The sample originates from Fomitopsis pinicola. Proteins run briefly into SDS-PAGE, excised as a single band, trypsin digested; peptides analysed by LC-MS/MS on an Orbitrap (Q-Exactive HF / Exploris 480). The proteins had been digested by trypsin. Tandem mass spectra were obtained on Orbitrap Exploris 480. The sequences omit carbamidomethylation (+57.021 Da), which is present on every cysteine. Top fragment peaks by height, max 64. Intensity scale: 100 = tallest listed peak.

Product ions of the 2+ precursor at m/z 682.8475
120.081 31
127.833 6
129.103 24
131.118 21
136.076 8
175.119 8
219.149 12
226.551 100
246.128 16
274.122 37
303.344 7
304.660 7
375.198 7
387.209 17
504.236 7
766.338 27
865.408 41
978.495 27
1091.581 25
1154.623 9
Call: LCLLVFDEEAR
Reliability: secure
Molecular formula: C60H97N15O19S | Explained intensity: 55% | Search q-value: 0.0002 | From protein: SCD domain-containing protein (FOMPIDRAFT_1116844, S8EG01)
Fragment annotation:
y1+	175.119
y3+	375.198
y4+	504.236
y6+	766.338
y7+	865.408
y8+	978.495
y9+	1091.581
b2+	274.122
b3+	387.209
a2+	246.128
imm(F)	120.081